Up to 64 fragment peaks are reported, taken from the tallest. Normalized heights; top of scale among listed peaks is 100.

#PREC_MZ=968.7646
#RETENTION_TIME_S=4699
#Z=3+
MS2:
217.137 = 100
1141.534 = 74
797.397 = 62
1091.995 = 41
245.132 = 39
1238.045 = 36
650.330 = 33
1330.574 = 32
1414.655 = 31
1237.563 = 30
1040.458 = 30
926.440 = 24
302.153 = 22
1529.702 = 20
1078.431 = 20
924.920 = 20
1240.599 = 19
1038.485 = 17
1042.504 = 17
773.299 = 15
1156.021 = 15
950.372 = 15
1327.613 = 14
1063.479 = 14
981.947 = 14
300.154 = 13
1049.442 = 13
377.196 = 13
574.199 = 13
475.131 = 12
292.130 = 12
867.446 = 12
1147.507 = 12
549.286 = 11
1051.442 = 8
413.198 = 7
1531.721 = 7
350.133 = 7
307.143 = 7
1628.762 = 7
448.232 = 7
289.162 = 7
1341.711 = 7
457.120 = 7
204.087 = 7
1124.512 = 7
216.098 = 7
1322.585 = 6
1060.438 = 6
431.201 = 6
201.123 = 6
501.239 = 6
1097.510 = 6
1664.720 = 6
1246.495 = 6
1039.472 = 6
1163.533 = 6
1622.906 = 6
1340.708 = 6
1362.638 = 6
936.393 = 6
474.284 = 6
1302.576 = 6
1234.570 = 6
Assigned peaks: -
Proposed peptide: no reliable match
Precursor neutral mass: 2903.272 Da

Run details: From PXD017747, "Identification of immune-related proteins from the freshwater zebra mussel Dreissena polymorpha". The sample was sourced from Dreissena polymorpha. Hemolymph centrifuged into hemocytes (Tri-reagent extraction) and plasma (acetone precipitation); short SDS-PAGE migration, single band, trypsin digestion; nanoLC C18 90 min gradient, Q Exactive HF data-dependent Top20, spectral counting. Protein cleavage by trypsin. The mass spectrometer used for acquisition was Q Exactive HF.